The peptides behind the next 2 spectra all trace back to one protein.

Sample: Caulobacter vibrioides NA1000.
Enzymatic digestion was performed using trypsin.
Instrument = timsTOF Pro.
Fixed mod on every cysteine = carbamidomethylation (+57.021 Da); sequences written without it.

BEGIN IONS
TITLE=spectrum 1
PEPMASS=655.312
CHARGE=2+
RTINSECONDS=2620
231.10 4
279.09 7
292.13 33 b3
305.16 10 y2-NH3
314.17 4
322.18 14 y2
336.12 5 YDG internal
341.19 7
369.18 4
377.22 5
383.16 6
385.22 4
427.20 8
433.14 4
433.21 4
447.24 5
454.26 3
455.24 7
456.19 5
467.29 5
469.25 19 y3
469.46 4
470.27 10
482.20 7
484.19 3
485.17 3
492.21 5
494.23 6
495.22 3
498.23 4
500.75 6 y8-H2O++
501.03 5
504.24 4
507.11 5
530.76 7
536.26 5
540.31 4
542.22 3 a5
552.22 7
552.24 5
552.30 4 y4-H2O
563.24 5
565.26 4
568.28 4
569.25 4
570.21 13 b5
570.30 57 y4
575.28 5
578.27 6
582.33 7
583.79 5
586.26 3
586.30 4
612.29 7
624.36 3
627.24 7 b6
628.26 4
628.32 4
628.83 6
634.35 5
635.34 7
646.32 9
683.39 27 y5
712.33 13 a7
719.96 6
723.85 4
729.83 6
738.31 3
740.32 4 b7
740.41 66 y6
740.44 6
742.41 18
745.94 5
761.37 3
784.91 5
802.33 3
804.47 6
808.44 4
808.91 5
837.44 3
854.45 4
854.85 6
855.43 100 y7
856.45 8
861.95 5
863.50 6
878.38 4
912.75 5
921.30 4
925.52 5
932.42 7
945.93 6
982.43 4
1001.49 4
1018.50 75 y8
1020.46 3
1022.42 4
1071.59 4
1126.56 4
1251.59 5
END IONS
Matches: {"SGFYDGLTFFR": "confident"}

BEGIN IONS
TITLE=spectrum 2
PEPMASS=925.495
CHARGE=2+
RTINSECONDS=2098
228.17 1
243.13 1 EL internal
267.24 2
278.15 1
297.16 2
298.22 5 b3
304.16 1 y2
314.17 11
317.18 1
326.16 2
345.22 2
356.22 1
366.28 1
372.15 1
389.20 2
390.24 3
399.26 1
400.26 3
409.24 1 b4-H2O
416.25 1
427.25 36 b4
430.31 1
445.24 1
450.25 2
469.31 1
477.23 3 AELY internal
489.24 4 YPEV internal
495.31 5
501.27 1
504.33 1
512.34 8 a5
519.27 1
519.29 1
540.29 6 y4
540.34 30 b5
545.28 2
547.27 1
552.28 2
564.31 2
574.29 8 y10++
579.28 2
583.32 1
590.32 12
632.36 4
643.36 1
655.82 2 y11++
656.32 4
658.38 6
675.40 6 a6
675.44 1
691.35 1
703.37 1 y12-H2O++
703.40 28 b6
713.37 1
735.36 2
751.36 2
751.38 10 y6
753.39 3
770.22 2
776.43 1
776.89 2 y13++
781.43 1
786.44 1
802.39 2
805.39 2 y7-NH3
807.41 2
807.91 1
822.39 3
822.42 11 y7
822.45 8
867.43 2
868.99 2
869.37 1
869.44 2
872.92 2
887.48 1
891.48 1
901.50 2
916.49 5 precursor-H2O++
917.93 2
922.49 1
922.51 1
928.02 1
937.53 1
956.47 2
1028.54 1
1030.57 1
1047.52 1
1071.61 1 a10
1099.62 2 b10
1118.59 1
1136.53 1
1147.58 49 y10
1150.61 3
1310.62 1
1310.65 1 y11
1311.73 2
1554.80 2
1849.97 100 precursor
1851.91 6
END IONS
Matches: {"IIAELYPEVAPNHVER": "confident"}

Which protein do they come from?
Peptidyl-prolyl cis-trans isomerase (CCNA_01653, A0A0H3C9Y1).

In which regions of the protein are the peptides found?
IIAELYPEVAPNHVER (48-63), SGFYDGLTFFR (70-80).

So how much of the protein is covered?
They account for 27 of the protein's 277 residues (10%).